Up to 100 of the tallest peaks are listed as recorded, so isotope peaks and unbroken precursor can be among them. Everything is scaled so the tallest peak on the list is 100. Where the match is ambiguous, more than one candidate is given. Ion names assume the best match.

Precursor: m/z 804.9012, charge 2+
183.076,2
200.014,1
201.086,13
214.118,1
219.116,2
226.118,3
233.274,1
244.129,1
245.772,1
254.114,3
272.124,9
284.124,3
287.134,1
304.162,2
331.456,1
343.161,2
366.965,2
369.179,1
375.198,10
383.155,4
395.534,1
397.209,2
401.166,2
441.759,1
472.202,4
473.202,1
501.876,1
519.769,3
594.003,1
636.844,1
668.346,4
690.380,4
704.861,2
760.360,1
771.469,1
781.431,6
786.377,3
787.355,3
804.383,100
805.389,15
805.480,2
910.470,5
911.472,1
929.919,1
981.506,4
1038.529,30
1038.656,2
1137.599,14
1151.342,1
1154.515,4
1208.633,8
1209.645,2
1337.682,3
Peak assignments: 304.162 = y2 +ER, 668.346 = y5 +HQV, 781.431 = y6 +L, 910.470 = y7 +E, 981.506 = y8 +A, 1038.529 = y9 +G, 519.769 = y9^2, 1137.599 = y10 +V, 1208.633 = y11 +A, 1337.682 = y12 +E, 704.861 = y13^2 +A, 201.086 = b2 +EA, 272.124 = b3 +A, 401.166 = b4 +E, 472.202 = b5 +A, 287.134 = y2-NH3, 183.076 = b2-H2O, 254.114 = b3-H2O, 383.155 = b4-H2O, 244.129 = a3, 343.161 = int(AAEA), 473.202 = b5 13C, 911.472 = y7 13C, 1209.645 = y11 13C
Putative peptide: EAAEAVGAELHQVER
Reliability: 99%
Precursor mass error: -1.6 ppm; Bond coverage: 10 of 14; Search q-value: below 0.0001; From protein: Dihydrofolate synthase/folylpolyglutamate synthase (folC, Q8KFQ9)

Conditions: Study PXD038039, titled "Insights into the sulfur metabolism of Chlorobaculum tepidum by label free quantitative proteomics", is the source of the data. The material is from Chlorobaculum tepidum TLS. The enzyme used for digestion was trypsin. Fragment ions were generated by HCD.